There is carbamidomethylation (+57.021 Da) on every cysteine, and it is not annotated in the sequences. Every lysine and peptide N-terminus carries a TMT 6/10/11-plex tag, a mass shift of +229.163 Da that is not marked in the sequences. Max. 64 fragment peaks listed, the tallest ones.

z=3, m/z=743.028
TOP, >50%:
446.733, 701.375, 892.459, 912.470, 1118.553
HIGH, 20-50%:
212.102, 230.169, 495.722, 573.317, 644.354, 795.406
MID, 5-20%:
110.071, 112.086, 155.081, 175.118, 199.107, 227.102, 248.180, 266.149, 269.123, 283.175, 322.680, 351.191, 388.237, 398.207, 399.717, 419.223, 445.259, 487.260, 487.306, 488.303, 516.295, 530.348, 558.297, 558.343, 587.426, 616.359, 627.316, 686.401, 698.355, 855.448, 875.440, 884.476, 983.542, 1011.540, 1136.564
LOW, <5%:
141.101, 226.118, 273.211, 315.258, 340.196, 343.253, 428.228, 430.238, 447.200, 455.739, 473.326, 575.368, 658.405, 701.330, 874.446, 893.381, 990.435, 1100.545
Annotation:
175.118 y1
430.238 y4
487.260 y5
558.297 y6
893.381 y9
447.200 y9^2
990.435 y10
495.722 y10^2
388.237 b2
445.259 b3
516.295 b4
573.317 b5
644.354 b6
701.375 b7
855.448 b9
912.470 b10
1011.540 b11
627.316 y7-98
698.355 y8-98
795.406 y9-98
398.207 y9-98^2
892.459 y10-98
446.733 y10-98^2
1118.553 y12-98
488.303 a4
616.359 a6
884.476 a10
983.542 a11
155.081 internal GP
199.107 internal PE-28
212.102 internal GPG
226.118 internal AGP
227.102 internal PE
266.149 internal PPA
269.123 internal GPGG
112.086 Imm-R-17
230.169 intact tag
Call: SAGAGAGPGGVPEPPAS[+79.9663]AGPASR, 0.99
Modified residues: phosphorylation on S17
Elemental formula: C88[13C]4H149N27[15N]O34P
Intensity explained: 81%
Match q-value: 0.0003
Protein: Uncharacterized protein (CHLRE_01g019900v5, A0A2K3E5Z8)
Position in protein: 244-266

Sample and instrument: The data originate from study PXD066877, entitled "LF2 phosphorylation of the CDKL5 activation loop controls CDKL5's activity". Derived from Chlamydomonas reinhardtii. Recorded for this sample: method: TMT 6-plex, Q Exactive Plus. Digest: trypsin. The data were collected using HCD fragmentation.